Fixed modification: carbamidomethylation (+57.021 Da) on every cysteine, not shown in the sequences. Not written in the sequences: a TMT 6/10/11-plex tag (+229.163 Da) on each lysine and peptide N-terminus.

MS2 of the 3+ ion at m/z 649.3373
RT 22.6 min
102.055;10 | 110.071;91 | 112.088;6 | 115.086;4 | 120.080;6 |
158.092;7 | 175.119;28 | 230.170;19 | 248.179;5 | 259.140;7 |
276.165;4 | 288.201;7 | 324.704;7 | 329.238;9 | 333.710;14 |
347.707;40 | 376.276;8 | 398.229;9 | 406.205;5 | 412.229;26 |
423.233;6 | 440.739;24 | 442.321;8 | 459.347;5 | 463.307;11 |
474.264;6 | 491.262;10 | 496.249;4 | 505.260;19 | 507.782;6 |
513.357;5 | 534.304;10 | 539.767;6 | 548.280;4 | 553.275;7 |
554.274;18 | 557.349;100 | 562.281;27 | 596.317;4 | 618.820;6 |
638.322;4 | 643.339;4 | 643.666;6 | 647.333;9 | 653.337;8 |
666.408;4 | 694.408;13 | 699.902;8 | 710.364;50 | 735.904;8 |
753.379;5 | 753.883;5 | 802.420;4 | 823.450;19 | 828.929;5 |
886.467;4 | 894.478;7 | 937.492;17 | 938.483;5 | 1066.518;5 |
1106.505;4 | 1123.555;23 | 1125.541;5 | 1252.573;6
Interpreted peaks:
b3+ 557.35
imm H 110.07
y6+ 710.36
b4++ 347.71
y1+ 175.12
b8++ 562.28
b5++ 412.23
b6++ 440.74
b8+ 1123.56
b7++ 505.26
b5+ 823.45
intact tag 230.17
y4+ 554.27
y8+ 937.49
b4+ 694.41
imm E 102.06
b10++ 647.33
b1+ 329.24
b2+ 442.32
y5+ 653.34
y2-NH3+ 259.14
y1-NH3+ 158.09
b8-H2O++ 553.28
y3+ 423.23
imm R-NH3 112.09
parent-NH3+++ 643.67
b9++ 618.82
imm F 120.08
b12-H2O++ 13C 753.88
b12-H2O++ 753.38
y3-NH3+ 406.21
y2+ 276.17
a4+ 666.41
parent-H2O+++ 643.34
Match: VIDHEGENLGVMFTR (very high, 99%)
Molecular formula: C82[13C]4H137N22[15N]O26S; Calculated mass: 1944.9930 Da; Cleavages seen: 14 of 14; Protein: Translation initiation factor IF-3 (infC, A0A222EXF0); Residues: 22-36; Species: Qipengyuania flava; Neutral mass: 1944.990 Da

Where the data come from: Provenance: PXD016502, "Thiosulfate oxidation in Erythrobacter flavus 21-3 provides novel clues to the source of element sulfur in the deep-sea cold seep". The origin of the sample is Qipengyuania flava. Experimental condition: strain: 21-3; genome: CP032228; material: cells; genotype: wild type; medium: 2216E marine broth in artificial seawater. Proteins were subjected to digestion with trypsin. Fragmentation was carried out by HCD, with Q Exactive Plus as the instrument.